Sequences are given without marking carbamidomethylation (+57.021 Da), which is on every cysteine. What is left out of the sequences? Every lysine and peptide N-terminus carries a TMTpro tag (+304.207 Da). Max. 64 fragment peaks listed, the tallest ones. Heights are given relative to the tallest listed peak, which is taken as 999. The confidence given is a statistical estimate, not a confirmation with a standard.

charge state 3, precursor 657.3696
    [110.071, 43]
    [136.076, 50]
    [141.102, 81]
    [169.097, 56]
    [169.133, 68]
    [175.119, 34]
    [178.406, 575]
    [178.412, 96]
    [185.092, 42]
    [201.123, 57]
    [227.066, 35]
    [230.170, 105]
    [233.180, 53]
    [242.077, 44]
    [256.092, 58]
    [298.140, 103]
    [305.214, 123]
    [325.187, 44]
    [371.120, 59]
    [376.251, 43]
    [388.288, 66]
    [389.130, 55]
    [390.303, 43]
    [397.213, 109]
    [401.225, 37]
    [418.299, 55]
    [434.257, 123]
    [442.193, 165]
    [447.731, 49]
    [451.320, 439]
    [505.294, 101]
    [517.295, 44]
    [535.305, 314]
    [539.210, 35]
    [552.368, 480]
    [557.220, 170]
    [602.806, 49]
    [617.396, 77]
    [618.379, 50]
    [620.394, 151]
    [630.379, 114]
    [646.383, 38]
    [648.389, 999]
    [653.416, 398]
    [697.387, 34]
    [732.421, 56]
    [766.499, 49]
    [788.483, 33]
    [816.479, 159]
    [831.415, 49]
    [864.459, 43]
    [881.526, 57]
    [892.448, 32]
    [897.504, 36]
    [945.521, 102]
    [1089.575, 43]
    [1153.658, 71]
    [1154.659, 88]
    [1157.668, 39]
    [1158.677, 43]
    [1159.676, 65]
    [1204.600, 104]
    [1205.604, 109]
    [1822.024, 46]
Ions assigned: no ion series assigned
First choice: no confident match
Measured neutral mass: 1969.087 Da

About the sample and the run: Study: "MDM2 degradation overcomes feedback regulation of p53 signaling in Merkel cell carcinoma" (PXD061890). The sample was obtained from Homo sapiens. Proteins were digested with trypsin. The spectra come from Orbitrap Fusion Lumos, and fragmentation was by HCD.